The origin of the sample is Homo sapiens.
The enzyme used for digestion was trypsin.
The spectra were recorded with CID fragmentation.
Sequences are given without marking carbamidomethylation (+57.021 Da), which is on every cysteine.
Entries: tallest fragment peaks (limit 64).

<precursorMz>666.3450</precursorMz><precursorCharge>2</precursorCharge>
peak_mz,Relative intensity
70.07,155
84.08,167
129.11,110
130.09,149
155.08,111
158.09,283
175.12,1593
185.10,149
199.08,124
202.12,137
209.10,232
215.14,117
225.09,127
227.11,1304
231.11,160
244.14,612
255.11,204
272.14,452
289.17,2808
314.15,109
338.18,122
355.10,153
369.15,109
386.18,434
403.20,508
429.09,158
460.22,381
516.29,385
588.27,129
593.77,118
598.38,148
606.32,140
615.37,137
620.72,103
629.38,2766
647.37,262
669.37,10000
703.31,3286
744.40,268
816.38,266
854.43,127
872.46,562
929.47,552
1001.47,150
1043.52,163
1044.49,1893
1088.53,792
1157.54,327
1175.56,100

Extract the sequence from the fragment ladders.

The precursor, m/z 666.3450 with charge state 2+, has neutral mass 1330.675 Da.

The y ladder begins at 19.018 (water plus a proton) and is read from the C-terminus:
y1 175.12: +156.10 = R
y2 289.17: +114.05 = N
y3 403.20: +114.03 = N
y4 516.29: +113.09 = L/I
y5 629.38: +113.09 = L/I
y6 744.40: +115.02 = D
y7 872.46: +128.06 = Q
y9 1088.53: +216.07 = maybe D + T, or E + S; order not shown
From the last y ion up to MH+: 243.15 = maybe R + S; order not shown

From the N-terminus, the b series, with one proton (1.007) as its origin:
b2 244.14: +243.13 = maybe D + K, or R + S; order not shown
b4 460.22: +216.08 = maybe D + T, or E + S; order not shown
b5 588.27: +128.05 = Q
b6 703.31: +115.04 = D
b7 816.38: +113.07 = L/I
b8 929.47: +113.09 = L/I
b9 1043.52: +114.05 = N
MH+ - H2O - last b ion: 270.15 = maybe N + R; order not shown

So far the sequence reads [243.13 Da][216.08 Da]QDLLNNR, with masses in place of the unread parts. Each L may be isoleucine.

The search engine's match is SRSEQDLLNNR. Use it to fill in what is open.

SR accounts for the 243.13 gap (calc. 243.133).
SE accounts for the 216.08 gap (calc. 216.075).
Whole peptide: calculated 1330.659 Da, measured 1330.675.

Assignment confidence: very strong, 99%
Ions assigned: 175.12: y1, 289.17: y2, 403.20: y3, 516.29: y4, 629.38: y5, 744.40: y6, 872.46: y7, 1088.53: y9, 244.14: b2, 460.22: b4, 588.27: b5, 703.31: b6, 816.38: b7, 929.47: b8, 1043.52: b9, 1157.54: b10, 158.09: y1-NH3, 272.14: y2-NH3, 386.18: y3-NH3, 854.43: y7-H2O, 227.11: b2-NH3, 314.15: b3-NH3